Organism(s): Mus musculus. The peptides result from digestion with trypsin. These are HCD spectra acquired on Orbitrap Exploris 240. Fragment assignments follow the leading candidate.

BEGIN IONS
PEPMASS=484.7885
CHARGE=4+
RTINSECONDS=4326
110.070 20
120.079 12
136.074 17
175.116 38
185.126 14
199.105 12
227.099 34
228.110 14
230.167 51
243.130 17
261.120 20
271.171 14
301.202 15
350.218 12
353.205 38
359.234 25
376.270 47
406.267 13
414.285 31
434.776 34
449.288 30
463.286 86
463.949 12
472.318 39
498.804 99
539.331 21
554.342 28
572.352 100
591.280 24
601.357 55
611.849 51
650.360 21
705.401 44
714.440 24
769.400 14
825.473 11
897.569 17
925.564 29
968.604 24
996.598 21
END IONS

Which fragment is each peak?
ion	m/z
y1	175.12
internal AL	185.13
internal PE-CO	199.11
internal PE	227.10
whole tag	230.17
internal EI	243.13
y2-NH3	271.17
y3	359.23
b6²⁺	406.27
b7²⁺	434.78
b8²⁺	463.29
y4	472.32
b9²⁺	498.80
y5	601.36
b11²⁺	611.85
y6	714.44
y7-H2O	825.47
a8	897.57
b8	925.56
a9	968.60
b9	996.60

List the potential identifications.
[+229.1629]-RALIAGGGAPEIELALR
Certainty: 99%

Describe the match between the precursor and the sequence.
-11.3 ppm, based on a calculated m/z of 484.7940.

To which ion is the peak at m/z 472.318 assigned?
For m/z 472.318, the assignment is y4: the last 4 residues (LALR), charge 1+.

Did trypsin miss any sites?
Missed sites: 1, after R1.

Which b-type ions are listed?
b6, b7, b8, b9 and b11.